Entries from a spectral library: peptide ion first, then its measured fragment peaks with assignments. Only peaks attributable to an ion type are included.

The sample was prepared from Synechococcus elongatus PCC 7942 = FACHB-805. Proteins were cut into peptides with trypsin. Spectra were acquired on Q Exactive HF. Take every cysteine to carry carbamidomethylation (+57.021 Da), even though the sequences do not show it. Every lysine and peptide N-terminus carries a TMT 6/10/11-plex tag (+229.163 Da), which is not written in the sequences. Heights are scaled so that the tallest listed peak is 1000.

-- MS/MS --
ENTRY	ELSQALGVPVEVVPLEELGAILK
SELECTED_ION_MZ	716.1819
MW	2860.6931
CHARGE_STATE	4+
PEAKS
169.134(228) [internal VP-CO]
183.149(123) [internal PL-CO]
197.129(243) [internal VP]
211.144(104) [internal PL]
229.118(105) [internal VE]
230.170(519) [whole tag]
242.150(80) [internal ALG]
326.171(445) [internal PVE]
340.187(145) [internal PLE]
359.213(75) [b1]
376.276(1000) [y1]
425.240(417) [internal VPVE]
469.229(206) [internal PLEE]
472.297(85) [b2]
489.360(880) [y2]
524.308(225) [internal PVEVV]
559.327(90) [b3]
602.444(263) [y3]
673.481(84) [y4]
687.387(296) [b4]
730.503(340) [y5]
758.425(521) [b5]
871.510(156) [b6]
928.530(674) [b7]
999.604(72) [a8]
1027.598(264) [b8]
1311.810(166) [y10]
Match probability: 99%

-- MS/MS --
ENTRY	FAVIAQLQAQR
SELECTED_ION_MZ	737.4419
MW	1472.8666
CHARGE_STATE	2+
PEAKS
120.081(212) [imm. F]
158.093(111) [y1-NH3]
175.119(383) [y1]
230.170(1000) [whole tag]
349.244(95) [a1]
377.239(192) [b1]
448.276(200) [b2]
547.344(211) [b3]
660.429(151) [b4]
731.466(106) [b5]
814.452(89) [y7]
859.524(120) [b6]
927.537(102) [y8]
1097.644(129) [y10]
Match probability: 99%

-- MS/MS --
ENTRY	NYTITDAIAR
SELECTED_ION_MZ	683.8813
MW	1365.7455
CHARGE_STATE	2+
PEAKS
112.087(132) [imm. R-NH3]
136.076(199) [imm. Y]
157.134(72) [internal AI-CO]
158.093(236) [y1-NH3]
175.119(1000) [y1]
185.129(79) [internal AI]
217.082(82) [internal TD]
229.130(212) [y2-NH3]
230.170(993) [whole tag]
246.156(90) [y2]
288.119(77) [internal TDA]
316.218(113) [a1]
344.213(333) [b1]
430.277(856) [y4]
479.282(126) [a2]
507.277(173) [b2]
608.324(283) [b3]
721.408(161) [b4]
860.484(81) [y8]
937.483(404) [b6]
1008.521(188) [b7]
1023.548(83) [y9]
Match probability: 99%

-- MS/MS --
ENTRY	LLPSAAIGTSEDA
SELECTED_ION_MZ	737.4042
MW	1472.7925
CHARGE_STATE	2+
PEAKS
159.077(84) [internal SA]
171.077(118) [internal TS-H2O]
187.072(40) [y2-H2O]
189.087(148) [internal TS]
199.072(92) [internal SE-H2O]
205.082(145) [y2]
217.082(204) [internal SE]
230.170(280) [whole tag]
314.098(43) [internal SED-H2O]
315.259(124) [a1]
316.114(38) [y3-H2O]
327.166(64) [internal PSAA]
332.109(143) [internal SED]
343.254(477) [b1]
428.344(87) [a2]
456.338(729) [b2]
622.413(126) [b4-H2O]
640.423(163) [b4]
683.466(120) [a5]
693.450(53) [b5-H2O]
711.460(611) [b5]
754.503(106) [a6]
782.498(1000) [b6]
895.582(149) [b7]
952.603(90) [b8]
Match probability: 99%